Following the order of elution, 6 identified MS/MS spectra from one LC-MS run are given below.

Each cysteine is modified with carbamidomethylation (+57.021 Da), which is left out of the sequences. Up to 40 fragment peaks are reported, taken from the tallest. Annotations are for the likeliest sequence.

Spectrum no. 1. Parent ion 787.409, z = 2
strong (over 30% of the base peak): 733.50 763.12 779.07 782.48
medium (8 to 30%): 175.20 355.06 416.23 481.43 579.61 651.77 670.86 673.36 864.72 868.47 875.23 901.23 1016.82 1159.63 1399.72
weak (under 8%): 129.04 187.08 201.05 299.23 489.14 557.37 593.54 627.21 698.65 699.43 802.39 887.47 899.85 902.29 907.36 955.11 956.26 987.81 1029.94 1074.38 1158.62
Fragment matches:
mz,ion
175.20,y1
416.23,y3
673.36,y5
802.39,y6
901.23,b7
1158.62,b9
1399.72,b11
902.29,b7 13C
Leading candidate: NMLRQEEKELQR
Certainty: 90%
Other possibilities: none
Modified residues: none
Chemical formula: C64H112N22O22S
Share of listed intensity explained: 15%
Bonds covered: 4 of 11
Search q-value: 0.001
Species: Mus musculus

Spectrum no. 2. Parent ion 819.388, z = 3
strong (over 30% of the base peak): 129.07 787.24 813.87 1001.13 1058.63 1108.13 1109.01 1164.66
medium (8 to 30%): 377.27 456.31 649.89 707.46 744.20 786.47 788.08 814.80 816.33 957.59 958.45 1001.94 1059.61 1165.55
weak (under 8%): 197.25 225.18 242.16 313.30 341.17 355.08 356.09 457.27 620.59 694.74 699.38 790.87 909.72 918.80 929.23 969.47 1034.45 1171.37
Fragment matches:
mz,ion
377.27,y6++
649.89,y11++
707.46,y12++
929.23,y16++
957.59,y17++
1001.13,y18++
1058.63,y19++
1108.13,y20++
1164.66,y21++
242.16,b2
341.17,b3
456.31,b4
699.38,b7
225.18,b2-NH3
313.30,a3
Leading candidate: KIVDSGVQTDDEETADRTYASR
Certainty: 90%
Other possibilities: none
Modified residues: none
Chemical formula: C100H162N30O42
Share of listed intensity explained: 50%
Bonds covered: 10 of 21
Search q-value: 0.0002
Species: Mus musculus

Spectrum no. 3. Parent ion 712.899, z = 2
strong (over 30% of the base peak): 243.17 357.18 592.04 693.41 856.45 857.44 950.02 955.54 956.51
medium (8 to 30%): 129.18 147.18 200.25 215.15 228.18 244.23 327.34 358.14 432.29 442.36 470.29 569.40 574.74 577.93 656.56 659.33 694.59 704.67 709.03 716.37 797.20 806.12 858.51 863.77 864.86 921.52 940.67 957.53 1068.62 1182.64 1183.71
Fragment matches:
mz,ion
147.18,y1
693.41,y5
856.45,y6
955.54,y7
1068.62,y8
1182.64,y9
592.04,y9++
656.56,y10++
243.17,b2
357.18,b3
470.29,b4
569.40,b5
129.18,y1-H2O
215.15,a2
442.36,a4
358.14,b3 13C
694.59,y5 13C
857.44,y6 13C
956.51,y7 13C
1183.71,y9 13C
Leading candidate: LENLVYYNRLK
Certainty: 99%
Other possibilities: none
Modified residues: none
Chemical formula: C66H105N17O18
Share of listed intensity explained: 66%
Bonds covered: 7 of 10
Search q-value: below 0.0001
Species: Mus musculus

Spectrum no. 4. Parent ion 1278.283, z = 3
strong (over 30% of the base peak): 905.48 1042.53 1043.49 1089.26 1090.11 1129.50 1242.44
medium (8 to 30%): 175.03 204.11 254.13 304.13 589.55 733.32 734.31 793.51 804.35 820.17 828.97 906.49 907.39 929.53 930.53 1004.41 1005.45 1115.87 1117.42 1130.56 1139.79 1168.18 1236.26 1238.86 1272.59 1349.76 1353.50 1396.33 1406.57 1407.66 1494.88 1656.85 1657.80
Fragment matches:
mz,ion
175.03,y1
304.13,y2
804.35,y7
905.48,y8
1004.41,y9
1117.42,y10
1089.26,y21++
1168.18,y23++
1396.33,y28++
254.13,b2
733.32,b7
929.53,b9
1042.53,b10
1129.50,b11
793.51,b16++
1656.85,b17
828.97,b17++
1349.76,b28-H2O++
1406.57,b29-H2O++ or b29-NH3++
1272.59,parent-H2O+++
734.31,b7 13C
906.49,y8 13C
1043.49,b10 13C
1130.56,b11 13C
1657.80,b17 13C
Leading candidate: RPSFSSAPVISPASNSAPANSNSNSNSSLVTSQDAVER
Certainty: 90%
Other possibilities: none
Modified residues: none
Chemical formula: C157H254N50O62
Share of listed intensity explained: 70%
Bonds covered: 14 of 37
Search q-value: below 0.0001
Species: Mus musculus

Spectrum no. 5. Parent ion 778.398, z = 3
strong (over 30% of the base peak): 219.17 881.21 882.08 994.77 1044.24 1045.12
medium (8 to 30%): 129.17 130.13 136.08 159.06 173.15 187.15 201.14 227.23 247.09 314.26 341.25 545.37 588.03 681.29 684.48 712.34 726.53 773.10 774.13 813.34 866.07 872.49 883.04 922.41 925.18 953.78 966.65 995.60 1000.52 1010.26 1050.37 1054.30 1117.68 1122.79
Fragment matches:
mz,ion
726.53,y12++
881.21,y15++
994.77,y18++
1044.24,y19++
1117.68,y20++
247.09,b2
219.17,a2
545.37,a6
Leading candidate: VFVGGLPPDIDEDEITASFRR
Certainty: 90%
Other possibilities: none
Modified residues: none
Chemical formula: C104H161N27O34
Share of listed intensity explained: 34%
Bonds covered: 5 of 20
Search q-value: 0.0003

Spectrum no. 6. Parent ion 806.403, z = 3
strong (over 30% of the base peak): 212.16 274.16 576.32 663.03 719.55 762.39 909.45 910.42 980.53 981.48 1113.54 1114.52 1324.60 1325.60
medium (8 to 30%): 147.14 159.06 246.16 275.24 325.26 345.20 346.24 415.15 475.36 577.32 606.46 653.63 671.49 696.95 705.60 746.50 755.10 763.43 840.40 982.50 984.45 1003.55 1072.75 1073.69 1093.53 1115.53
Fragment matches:
mz,ion
147.14,y1
346.24,y3
475.36,y4
576.32,y5
762.39,y6
909.45,y7
980.53,y8
1093.53,y9
1072.75,y18++
274.16,b2
345.20,b3
984.45,b8
1113.54,b9
1324.60,b11
663.03,b11++
719.55,b12++
755.10,b13++
246.16,a2
159.06,Imm-W
577.32,y5 13C
763.43,y6 13C
910.42,y7 13C
981.48,y8 13C
1114.52,b9 13C
1325.60,b11 13C
Leading candidate: SWALFHLEEPNIAFWTEAQK
Certainty: 99%
Other possibilities: none
Modified residues: none
Chemical formula: C115H161N27O31
Share of listed intensity explained: 80%
Bonds covered: 12 of 19
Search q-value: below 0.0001
Species: Mus musculus

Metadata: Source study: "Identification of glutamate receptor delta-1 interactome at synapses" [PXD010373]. The biological material was derived from Mus musculus. Recorded for this sample: strain: Swiss; material: brain synaptic membrane fraction; time: postnatal day 15; extract: immunoprecipitation, on-bead tryptic digest. Digestion enzyme: trypsin. Data were collected with HCD fragmentation on Orbitrap Fusion Lumos. The fragment scans are low resolution (about ±0.5 m/z).